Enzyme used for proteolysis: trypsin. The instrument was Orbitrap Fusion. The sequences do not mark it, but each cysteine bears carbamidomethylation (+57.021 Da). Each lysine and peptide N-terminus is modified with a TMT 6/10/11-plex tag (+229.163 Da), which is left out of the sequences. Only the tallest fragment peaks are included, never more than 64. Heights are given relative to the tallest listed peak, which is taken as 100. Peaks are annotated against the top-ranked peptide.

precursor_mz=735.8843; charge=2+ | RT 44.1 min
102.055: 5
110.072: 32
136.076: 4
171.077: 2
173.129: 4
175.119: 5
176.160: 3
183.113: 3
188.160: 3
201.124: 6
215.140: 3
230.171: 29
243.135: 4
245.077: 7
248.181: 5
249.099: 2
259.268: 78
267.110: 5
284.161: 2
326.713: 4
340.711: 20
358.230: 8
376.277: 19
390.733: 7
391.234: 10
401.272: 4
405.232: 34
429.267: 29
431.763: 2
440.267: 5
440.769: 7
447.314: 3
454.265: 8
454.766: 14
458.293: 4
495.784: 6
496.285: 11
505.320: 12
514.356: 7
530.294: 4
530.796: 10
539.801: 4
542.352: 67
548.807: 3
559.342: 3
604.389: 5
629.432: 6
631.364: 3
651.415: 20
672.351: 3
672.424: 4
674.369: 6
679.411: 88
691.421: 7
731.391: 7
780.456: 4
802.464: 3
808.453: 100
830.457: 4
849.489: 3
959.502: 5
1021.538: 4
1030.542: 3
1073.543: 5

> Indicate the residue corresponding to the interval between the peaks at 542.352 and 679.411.
The separation is 137.059, consistent with histidine (H) at residue mass 137.059.

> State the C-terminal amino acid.
Aspartate, D.

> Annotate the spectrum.
b1 +Q	358.230
b2 +A	429.267
b3 +I	542.352
b4 +H	679.411
b5 +E	808.453
b6²⁺ +V	454.265
y2-H2O	245.077
b7-H2O²⁺	495.784
a2	401.272
a3	514.356
a4	651.415
a5	780.456
int VT-CO	173.129
int VT-H2O	183.113
int VT	201.124
int LE-CO	215.140
int LE	243.135
int HE-H2O	249.099
int HE	267.110
immonium E	102.055
immonium H	110.072
intact tag	230.171

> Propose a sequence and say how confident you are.
QAIHEVTSLED [90%]

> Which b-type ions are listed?
b1, b2, b3, b4, b5 and b6.

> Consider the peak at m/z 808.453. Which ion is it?
It is b5 at m/z 808.453: the first 5 residues (QAIHE), charge 1+.

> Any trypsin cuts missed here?
There are none.

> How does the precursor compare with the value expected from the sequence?
m/z calculated: 735.8855. Resulting error: -1.7 ppm.